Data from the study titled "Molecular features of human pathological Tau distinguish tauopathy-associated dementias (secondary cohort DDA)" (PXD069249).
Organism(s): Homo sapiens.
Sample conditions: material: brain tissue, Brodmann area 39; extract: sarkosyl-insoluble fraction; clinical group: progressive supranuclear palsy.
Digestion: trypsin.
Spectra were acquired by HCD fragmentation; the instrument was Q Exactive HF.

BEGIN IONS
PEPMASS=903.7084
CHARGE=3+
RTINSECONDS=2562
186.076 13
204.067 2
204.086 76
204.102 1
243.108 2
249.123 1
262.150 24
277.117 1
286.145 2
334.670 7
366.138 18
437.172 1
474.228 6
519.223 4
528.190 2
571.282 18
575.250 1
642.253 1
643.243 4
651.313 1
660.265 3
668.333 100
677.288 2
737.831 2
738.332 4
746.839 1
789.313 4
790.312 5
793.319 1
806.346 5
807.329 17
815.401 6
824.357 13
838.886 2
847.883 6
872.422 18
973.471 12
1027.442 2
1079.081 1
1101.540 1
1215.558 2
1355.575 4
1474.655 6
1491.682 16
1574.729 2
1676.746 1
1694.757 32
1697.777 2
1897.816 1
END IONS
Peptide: FEN[Glycan:HexNAc2Hex5]QTGFPPPDSR with an M+1 precursor (prob. 0.90)
Chemical formula: C112H170N20O57 | Calculated monoisotopic mass: 2707.1019 Da | Share of listed intensity explained: 89% | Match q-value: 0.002 | Observed mass: 2708.103 Da (M+1 peak)
Interpreted peaks:
668.33,y6
204.09,ox HexNAc
1694.76,Y1
262.15,y2
571.28,y5
366.14,ox HexHexNAc
872.42,y8
807.33,b7-17
1491.68,Y0
186.08,ox HexNAc-H2O
824.36,b7
973.47,y9
334.67,y6(2+)
815.40,y7
474.23,y4
847.88,Y1(2+)
806.35,b7-18
519.22,b4
660.27,b6-17
286.15,y5(2+)
677.29,b6
243.11,int(NQ)
528.19,ox Hex2HexNAc
1215.56,y11
651.31,y6-17
277.12,b2
1101.54,y10
249.12,a2